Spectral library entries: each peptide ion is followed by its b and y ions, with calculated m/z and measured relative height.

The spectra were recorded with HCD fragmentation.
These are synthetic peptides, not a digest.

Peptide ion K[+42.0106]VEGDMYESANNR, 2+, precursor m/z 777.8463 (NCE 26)
175.119	20	y1
270.181	430	b2
289.162	30	y2
399.224	200	b3
403.205	60	y3
456.245	30	b4
474.242	60	y4
561.274	230	y5
571.272	90	b5
643.259	20	y11²⁺
690.317	210	y6
702.313	50	b6
853.380	270	y7
865.376	30	b7
984.420	210	y8
994.419	40	b8
1081.451	10	b9
1099.447	110	y9
1156.469	440	y10
1285.511	999	y11
1384.580	100	y12

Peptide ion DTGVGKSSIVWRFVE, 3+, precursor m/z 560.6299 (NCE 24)
148.060	230	y1
217.082	230	b2
247.129	40	y2
274.103	30	b3
366.680	10	b8²⁺
368.692	70	y5²⁺
373.172	60	b4
394.197	20	y3
418.227	240	y6²⁺
423.222	50	b9²⁺
472.756	50	b10²⁺
474.769	10	y7²⁺
550.298	120	y4
565.796	10	b11²⁺
625.848	10	y10²⁺
643.846	70	b12²⁺
654.359	330	y11²⁺
703.893	90	y12²⁺
717.380	180	b13²⁺
732.404	999	y13²⁺
736.378	599	y5
766.915	300	b14²⁺
835.446	320	y6
845.436	320	b9
944.505	60	b10
948.530	10	y7
1035.562	20	y8
1122.594	10	y9

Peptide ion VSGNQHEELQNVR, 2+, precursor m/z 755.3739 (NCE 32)
175.119	270	y1
187.108	90	b2
244.129	20	b3
274.187	100	y2
358.172	150	b4
388.230	190	y3
486.231	130	b5
512.762	320	y8²⁺
516.289	270	y4
561.762	20	b10²⁺
576.791	40	y9²⁺
618.784	10	b11²⁺
623.290	210	b6
629.373	370	y5
633.813	130	y10²⁺
662.324	509	y11²⁺
668.318	20	b12²⁺
705.840	779	y12²⁺
752.332	200	b7
758.416	639	y6
881.375	150	b8
887.458	979	y7
994.459	90	b9
1024.517	999	y8
1122.517	50	b10
1152.576	140	y9
1236.560	60	b11
1266.619	20	y10
1323.640	70	y11
1335.629	40	b12
1410.672	30	y12

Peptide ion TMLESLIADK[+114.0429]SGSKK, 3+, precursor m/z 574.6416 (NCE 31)
147.113	100	y1
233.095	210	b2
275.208	20	y2
346.180	40	b3
374.719	10	y6²⁺
419.261	30	y4
467.751	40	y8²⁺
506.293	60	y5
524.293	80	y9²⁺
580.835	70	y10²⁺
624.351	240	y11²⁺
675.338	90	b6
688.873	330	y12²⁺
745.415	999	y13²⁺
748.431	80	y6
788.406	30	b14²⁺
810.935	130	y14²⁺
863.458	90	y7
934.495	270	y8
1047.579	130	y9
1247.695	40	y11

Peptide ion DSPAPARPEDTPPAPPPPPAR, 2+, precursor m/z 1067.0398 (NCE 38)
175.119	380	y1
246.156	20	y2
300.119	50	b3
343.209	50	y3
371.156	80	b4
440.262	120	y4
498.785	50	y10²⁺
537.314	170	y5
617.789	70	b12²⁺
634.367	170	y6
666.315	70	b13²⁺
695.347	90	b7
701.833	50	b14²⁺
731.420	430	y7
750.360	100	b15²⁺
797.920	40	y15²⁺
798.886	40	b16²⁺
833.439	20	y16²⁺
881.965	40	y17²⁺
899.510	90	y9
921.442	420	b9
966.010	90	y19²⁺
996.562	450	y10
1009.526	999	y20²⁺
1036.469	529	b10
1097.610	519	y11
1137.517	90	b11
1212.637	70	y12
1402.660	50	b14
1438.733	130	y14

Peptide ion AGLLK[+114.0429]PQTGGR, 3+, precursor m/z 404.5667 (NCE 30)
129.066	70	b2
175.119	40	y1
195.608	20	y4²⁺
232.140	10	y2
242.150	190	b3
289.162	160	y3
308.164	230	y6²⁺
355.234	30	b4
390.210	400	y4
429.233	170	y7²⁺
485.775	30	y8²⁺
518.268	150	y5
615.321	999	y6
857.459	60	y7
970.543	20	y8